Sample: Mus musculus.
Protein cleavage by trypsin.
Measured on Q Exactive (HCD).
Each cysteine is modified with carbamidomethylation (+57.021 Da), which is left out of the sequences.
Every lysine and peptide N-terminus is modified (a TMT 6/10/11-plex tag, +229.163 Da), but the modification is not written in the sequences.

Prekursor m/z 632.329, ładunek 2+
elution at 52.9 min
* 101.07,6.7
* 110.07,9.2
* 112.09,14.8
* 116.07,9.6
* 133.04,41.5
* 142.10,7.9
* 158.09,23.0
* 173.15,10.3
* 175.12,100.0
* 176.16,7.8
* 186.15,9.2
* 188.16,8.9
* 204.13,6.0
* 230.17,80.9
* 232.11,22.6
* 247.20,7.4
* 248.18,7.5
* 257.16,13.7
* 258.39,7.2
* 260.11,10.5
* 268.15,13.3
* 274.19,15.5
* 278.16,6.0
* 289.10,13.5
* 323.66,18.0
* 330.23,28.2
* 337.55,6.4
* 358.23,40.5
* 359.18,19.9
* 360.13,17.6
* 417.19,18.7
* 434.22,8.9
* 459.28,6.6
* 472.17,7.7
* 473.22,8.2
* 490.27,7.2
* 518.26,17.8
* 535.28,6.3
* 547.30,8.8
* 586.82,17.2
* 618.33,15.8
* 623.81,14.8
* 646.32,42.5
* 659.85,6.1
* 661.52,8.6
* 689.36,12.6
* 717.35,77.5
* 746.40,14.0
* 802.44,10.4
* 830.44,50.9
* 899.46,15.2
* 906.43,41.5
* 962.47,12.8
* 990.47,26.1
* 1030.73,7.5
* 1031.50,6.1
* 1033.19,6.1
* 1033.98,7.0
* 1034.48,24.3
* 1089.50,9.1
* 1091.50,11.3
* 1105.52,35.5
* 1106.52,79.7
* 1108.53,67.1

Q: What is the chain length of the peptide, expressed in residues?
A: The peptide has 8 residues.

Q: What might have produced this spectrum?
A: QCQALCVR, 0.99

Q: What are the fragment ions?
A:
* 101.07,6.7 [immonium Q]
* 110.07,9.2 [unassigned]
* 112.09,14.8 [immonium R-NH3]
* 116.07,9.6 [unassigned]
* 133.04,41.5 [immonium C(cam)]
* 142.10,7.9 [unassigned]
* 158.09,23.0 [y(1)-NH3]
* 173.15,10.3 [unassigned]
* 175.12,100.0 [y(1)]
* 176.16,7.8 [unassigned]
* 186.15,9.2 [unassigned]
* 188.16,8.9 [unassigned]
* 204.13,6.0 [unassigned]
* 230.17,80.9 [whole tag]
* 232.11,22.6 [internal-CV-CO]
* 247.20,7.4 [unassigned]
* 248.18,7.5 [unassigned]
* 257.16,13.7 [y(2)-NH3]
* 258.39,7.2 [unassigned]
* 260.11,10.5 [internal-CV]
* 268.15,13.3 [unassigned]
* 274.19,15.5 [y(2)]
* 278.16,6.0 [unassigned]
* 289.10,13.5 [internal-CQ]
* 323.66,18.0 [unassigned]
* 330.23,28.2 [a(1)]
* 337.55,6.4 [unassigned]
* 358.23,40.5 [b(1)]
* 359.18,19.9 [unassigned]
* 360.13,17.6 [internal-CQA]
* 417.19,18.7 [y(3)-NH3]
* 434.22,8.9 [y(3)]
* 459.28,6.6 [unassigned]
* 472.17,7.7 [unassigned]
* 473.22,8.2 [internal-CQAL]
* 490.27,7.2 [a(2)]
* 518.26,17.8 [b(2)]
* 535.28,6.3 [unassigned]
* 547.30,8.8 [y(4)]
* 586.82,17.2 [unassigned]
* 618.33,15.8 [y(5)]
* 623.81,14.8 [precursor-NH3²⁺]
* 646.32,42.5 [b(3)]
* 659.85,6.1 [unassigned]
* 661.52,8.6 [unassigned]
* 689.36,12.6 [a(4)]
* 717.35,77.5 [b(4)]
* 746.40,14.0 [y(6)]
* 802.44,10.4 [a(5)]
* 830.44,50.9 [b(5)]
* 899.46,15.2 [unassigned]
* 906.43,41.5 [y(7)]
* 962.47,12.8 [a(6)]
* 990.47,26.1 [b(6)]
* 1030.73,7.5 [unassigned]
* 1031.50,6.1 [unassigned]
* 1033.19,6.1 [unassigned]
* 1033.98,7.0 [unassigned]
* 1034.48,24.3 [unassigned]
* 1089.50,9.1 [unassigned]
* 1091.50,11.3 [unassigned]
* 1105.52,35.5 [unassigned]
* 1106.52,79.7 [unassigned]
* 1108.53,67.1 [unassigned]